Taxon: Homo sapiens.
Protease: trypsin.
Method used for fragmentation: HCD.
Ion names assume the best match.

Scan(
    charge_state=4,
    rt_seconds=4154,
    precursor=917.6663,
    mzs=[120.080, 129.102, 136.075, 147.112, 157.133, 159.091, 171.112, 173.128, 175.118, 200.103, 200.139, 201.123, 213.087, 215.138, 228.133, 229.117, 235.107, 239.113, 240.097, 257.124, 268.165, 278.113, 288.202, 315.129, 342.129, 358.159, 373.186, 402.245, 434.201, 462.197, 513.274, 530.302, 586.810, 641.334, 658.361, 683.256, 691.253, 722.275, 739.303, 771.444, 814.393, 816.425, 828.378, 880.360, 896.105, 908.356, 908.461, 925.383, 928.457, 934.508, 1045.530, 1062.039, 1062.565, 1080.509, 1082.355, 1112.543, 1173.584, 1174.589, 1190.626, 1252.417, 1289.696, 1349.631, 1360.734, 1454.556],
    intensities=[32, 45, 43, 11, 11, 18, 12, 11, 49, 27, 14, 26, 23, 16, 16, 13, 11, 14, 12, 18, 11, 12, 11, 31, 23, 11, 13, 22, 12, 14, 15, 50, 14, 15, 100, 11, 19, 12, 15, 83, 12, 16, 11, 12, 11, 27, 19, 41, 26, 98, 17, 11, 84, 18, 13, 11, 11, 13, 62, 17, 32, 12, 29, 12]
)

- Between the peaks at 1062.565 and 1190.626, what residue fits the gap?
  Gap 128.061: glutamine (Q), residue mass 128.059.

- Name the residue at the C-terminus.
  Arginine (R).

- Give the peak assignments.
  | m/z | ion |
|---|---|
| 175.118 | y1+ +R |
| 288.202 | y2+ +I |
| 402.245 | y3+ +N |
| 530.302 | y4+ +Q |
| 658.361 | y5+ +Q |
| 771.444 | y6+ +I |
| 934.508 | y7+ +Y |
| 1062.565 | y8+ +Q |
| 1190.626 | y9+ +Q |
| 1289.696 | y10+ +V |
| 1360.734 | y11+ +A |
| 200.103 | b2+ +AQ |
| 315.129 | b3+ +D |
| 462.197 | b4+ +F |
| 739.303 | b6+ +YN |
| 925.383 | b7+ +W |
| 513.274 | y4-NH3+ |
| 641.334 | y5-NH3+ |
| 1045.530 | y8-NH3+ |
| 722.275 | b6-NH3+ |
| 908.356 | b7-NH3+ |
| 434.201 | a4+ |
| 171.112 | AV internal |
| 200.139 | VQ-CO internal |
| 213.087 | PD internal |
| 215.138 | TL internal |
| 228.133 | VQ internal |
| 235.107 | SF internal |
| 257.124 | QQ internal |
| 278.113 | YN internal |
| 342.129 | PDE internal |
| 691.253 | PDESFD internal |
| 120.080 | immonium F |
| 136.075 | immonium Y |
| 159.091 | immonium W |

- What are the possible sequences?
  {"AQDFYNWPDESFDEM[Oxidation]DSTLAVQQYIQQNIR": "near certain, 99%"}

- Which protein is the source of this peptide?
  MOB-like protein phocein (MOB4, Q9Y3A3), residues 19 to 48.